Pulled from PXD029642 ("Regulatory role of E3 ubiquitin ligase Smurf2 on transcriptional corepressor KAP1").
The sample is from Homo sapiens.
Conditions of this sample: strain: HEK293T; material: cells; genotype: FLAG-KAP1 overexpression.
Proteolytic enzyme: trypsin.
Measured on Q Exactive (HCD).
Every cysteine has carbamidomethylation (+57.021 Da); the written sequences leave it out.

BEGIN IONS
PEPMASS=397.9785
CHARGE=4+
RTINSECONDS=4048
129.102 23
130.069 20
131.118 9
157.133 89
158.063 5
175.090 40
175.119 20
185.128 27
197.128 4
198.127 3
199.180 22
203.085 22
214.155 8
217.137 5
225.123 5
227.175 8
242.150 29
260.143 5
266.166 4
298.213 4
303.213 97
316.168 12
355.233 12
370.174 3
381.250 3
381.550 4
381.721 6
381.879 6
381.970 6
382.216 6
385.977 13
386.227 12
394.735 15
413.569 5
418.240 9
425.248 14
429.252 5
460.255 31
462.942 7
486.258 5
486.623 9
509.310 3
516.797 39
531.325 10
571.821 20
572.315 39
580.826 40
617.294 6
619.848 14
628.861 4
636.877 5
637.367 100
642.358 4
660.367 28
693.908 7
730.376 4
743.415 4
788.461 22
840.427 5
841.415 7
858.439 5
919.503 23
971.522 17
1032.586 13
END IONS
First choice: MAILQIMKELN(deam)KR - very strong
Modifications: deamidation on N11; Chemical formula: C69H125N19O19S2; Theoretical neutral mass: 1587.8841 Da; Precursor error: +0.5 ppm; Bond coverage: 12 of 12; From protein: Transcription intermediary factor 1-beta (TRIM28, Q13263); Protein positions: 297-309; Precursor neutral mass: 1587.885 Da; Stretches of unproven order: none
Peak assignments: y10^2 = 637.37 | y2 = 303.21 | internal-AI-CO = 157.13 | a2 = 175.09 | y9^2 = 580.83 | y9-NH3^2 = 572.32 | y8^2 = 516.80 | y7^2 = 460.26 | internal-LQ = 242.15 | y5 = 660.37 | internal-AI = 185.13 | y7 = 919.50 | internal-IL-CO = 199.18 | b2 = 203.09 | y6 = 788.46 | y9-H2O^2 = 571.82 | y1 = 175.12 | y6^2 = 394.74 | y10^3 = 425.25 | y8 = 1032.59 | b3 = 316.17 | internal-ILQ = 355.23 | y4 = 531.33 | y12^3 = 486.62 | y3 = 418.24 | internal-LQ-CO = 214.16 | internal-IL = 227.18 | y11^3 = 462.94 | y11^2 = 693.91 | internal-MK = 260.14 | b4 = 429.25 | internal-KELN(deam) = 486.26 | y4^2 = 266.17 | y5-H2O = 642.36 | internal-AIL = 298.21 | y10-NH3^2 = 628.86